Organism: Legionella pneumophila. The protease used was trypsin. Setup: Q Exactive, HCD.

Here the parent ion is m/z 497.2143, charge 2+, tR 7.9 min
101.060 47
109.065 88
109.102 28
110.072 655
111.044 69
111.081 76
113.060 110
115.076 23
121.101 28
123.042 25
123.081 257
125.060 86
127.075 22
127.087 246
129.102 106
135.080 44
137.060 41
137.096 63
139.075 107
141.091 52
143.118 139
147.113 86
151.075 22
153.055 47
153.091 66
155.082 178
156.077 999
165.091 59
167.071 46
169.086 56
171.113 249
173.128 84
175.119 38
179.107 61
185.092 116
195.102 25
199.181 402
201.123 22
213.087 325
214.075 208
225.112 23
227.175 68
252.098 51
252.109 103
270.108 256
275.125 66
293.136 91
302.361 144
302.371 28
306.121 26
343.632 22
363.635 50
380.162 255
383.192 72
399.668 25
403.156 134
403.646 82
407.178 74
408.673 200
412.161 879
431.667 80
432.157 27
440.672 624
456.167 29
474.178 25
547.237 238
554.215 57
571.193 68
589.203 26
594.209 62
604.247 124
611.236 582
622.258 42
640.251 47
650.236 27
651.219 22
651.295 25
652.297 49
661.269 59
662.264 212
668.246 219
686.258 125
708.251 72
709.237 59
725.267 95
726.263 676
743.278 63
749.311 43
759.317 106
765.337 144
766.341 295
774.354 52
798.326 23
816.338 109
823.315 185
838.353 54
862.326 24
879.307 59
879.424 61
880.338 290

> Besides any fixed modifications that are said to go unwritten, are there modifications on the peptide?
The answer is yes: oxidation on M6.

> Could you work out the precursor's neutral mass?
A neutral mass of 992.414 Da follows from (m/z − 1.00728) × 2.

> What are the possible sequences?
LGPDGM[+15.9949]NHH - firm

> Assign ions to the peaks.
ion	m/z
imm H	110.072
GP-CO internal	127.087
a2	143.118
GP internal	155.082
y1	156.077
b2	171.113
PD-CO internal	185.092
PD internal	213.087
NH internal	252.109
GPD internal	270.108
y2-H2O	275.125
y2	293.136
y5^2+	306.121
y6^2+	363.635
y7-CH4SO^2+	380.162
b4	383.192
y7-H2O^2+	403.156
y7-NH3^2+	403.646
y3	407.178
y8-CH4SO^2+	408.673
y7^2+	412.161
y8-H2O^2+	431.667
y8-NH3^2+	432.157
y8^2+	440.672
GM[+15.9949]NH internal	456.167
y5-CH4SO	547.237
y4	554.215
y5-NH3	594.209
y5	611.236
y6-CH4SO	662.264
PDGM[+15.9949]NH internal	668.246
y6-H2O	708.251
y6-NH3	709.237
y6	726.263
y7-CH4SO	759.317
b8-CH4SO	774.354
y8-CH4SO	816.338
y7	823.315
b8	838.353
y8-H2O	862.326
y8	880.338

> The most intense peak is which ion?
Peak at m/z 156.077, assigned y1: the last residue (H), charge 1+.

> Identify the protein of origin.
Cytochrome bd-I oxidase subunit I (cydA, A0A378K6Z5), residues 502 to 510; the same sequence is also encoded elsewhere (other genes: 4).

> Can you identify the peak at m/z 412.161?
m/z 412.161 is identified as y7^2+, representing the last 7 residues (PDGMNHH), charge 2+.